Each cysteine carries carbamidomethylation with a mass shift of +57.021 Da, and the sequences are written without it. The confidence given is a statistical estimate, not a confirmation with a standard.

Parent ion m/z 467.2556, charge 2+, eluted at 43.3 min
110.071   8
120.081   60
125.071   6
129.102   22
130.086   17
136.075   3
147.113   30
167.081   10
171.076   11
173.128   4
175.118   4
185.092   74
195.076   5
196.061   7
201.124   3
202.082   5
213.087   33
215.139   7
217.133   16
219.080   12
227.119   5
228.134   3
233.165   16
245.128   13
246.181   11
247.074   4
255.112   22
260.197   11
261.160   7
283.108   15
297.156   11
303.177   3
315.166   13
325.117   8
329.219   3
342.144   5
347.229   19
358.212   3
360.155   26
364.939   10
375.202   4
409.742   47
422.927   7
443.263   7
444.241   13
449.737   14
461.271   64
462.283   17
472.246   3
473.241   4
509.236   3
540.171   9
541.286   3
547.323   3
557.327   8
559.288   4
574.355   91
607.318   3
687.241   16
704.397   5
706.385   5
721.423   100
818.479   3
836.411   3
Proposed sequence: DPFINSLK
Certainty: 0.99
Formula: C43H68N10O13; Theoretical neutral mass: 932.4967 Da; Share of listed intensity explained: 76%; Backbone bonds with an ion: 7 of 7; From protein: DET1 homolog (DET1, Q7L5Y6); Species: Homo sapiens; Observed mass: 932.497 Da; Residues whose order the peaks leave open: none
Interpreted peaks: 120.081 imm(F), 129.102 y1-H2O, 130.086 y1-NH3, 147.113 y1, 173.128 int. SL-CO, 185.092 a2, 195.076 b2-H2O, 201.124 int. SL, 202.082 int. NS, 213.087 b2, 217.133 int. PF-CO, 228.134 int. IN, 233.165 int. FI-CO, 245.128 int. PF, 260.197 y2, 261.160 int. FI, 297.156 int. INS-H2O, 315.166 int. INS, 329.219 y3-H2O, 342.144 b3-H2O, 347.229 y3, 358.212 int. PFI, 360.155 b3, 375.202 int. FIN, 409.742 y7(2+), 443.263 y4-H2O, 444.241 y4-NH3, 461.271 y4, 473.241 b4, 557.327 y5-NH3, 559.288 int. PFINS, 574.355 y5, 704.397 y6-NH3, 721.423 y6, 818.479 y7

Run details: Sample organism: Homo sapiens. Enzyme: trypsin. Fragmentation | HCD.